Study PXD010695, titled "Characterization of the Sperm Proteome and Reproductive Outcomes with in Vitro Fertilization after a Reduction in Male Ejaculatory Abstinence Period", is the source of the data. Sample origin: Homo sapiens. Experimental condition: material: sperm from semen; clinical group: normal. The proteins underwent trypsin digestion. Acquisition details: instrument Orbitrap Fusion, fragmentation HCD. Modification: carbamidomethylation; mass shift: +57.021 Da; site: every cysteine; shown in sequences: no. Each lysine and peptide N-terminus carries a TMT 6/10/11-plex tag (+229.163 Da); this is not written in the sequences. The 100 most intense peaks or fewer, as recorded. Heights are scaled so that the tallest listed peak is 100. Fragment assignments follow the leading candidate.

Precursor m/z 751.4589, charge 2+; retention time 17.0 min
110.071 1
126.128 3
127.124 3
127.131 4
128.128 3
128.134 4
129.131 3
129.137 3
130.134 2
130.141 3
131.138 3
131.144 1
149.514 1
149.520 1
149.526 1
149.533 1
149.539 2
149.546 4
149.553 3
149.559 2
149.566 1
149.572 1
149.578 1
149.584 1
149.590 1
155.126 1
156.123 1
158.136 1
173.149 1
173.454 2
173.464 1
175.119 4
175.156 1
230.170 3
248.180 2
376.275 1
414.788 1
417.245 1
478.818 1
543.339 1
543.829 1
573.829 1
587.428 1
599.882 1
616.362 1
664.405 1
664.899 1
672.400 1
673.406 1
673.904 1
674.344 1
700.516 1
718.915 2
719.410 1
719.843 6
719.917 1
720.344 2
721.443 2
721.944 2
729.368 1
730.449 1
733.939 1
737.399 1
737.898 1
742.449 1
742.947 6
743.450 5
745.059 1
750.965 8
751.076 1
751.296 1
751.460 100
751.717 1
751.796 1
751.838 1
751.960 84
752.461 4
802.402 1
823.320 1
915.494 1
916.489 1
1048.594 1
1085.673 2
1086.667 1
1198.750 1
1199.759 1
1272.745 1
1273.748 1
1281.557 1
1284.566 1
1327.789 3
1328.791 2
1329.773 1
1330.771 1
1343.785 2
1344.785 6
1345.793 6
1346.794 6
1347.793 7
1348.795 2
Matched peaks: 175.119 -> y1, 417.245 -> y3, 674.344 -> y5, 802.402 -> y6, 915.494 -> y7, 587.428 -> b1, 700.516 -> b2, 478.818 -> b4 2+, 1085.673 -> b5, 543.339 -> b5 2+, 1198.750 -> b6, 599.882 -> b6 2+, 1327.789 -> b7, 664.405 -> b7 2+, 742.449 -> precursor-H2O 2+, 742.947 -> precursor-NH3 2+, 751.460 -> precursor 2+, 230.170 -> whole tag, 126.128 -> tag reporter, 127.124 -> tag reporter, 127.131 -> tag reporter, 128.128 -> tag reporter, 128.134 -> tag reporter, 129.131 -> tag reporter, 129.137 -> tag reporter, 130.134 -> tag reporter, 130.141 -> tag reporter, 131.138 -> tag reporter, 131.144 -> tag reporter, 743.450 -> precursor-NH3 2+ 13C, 1086.667 -> b5 13C, 1199.759 -> b6 13C, 1328.791 -> b7 13C
Ranking:
- KLQQELER 99%
Modified residues: only the fixed ones
Elemental formula: C60[13C]8H118N16[15N]2O19
Organism: Homo sapiens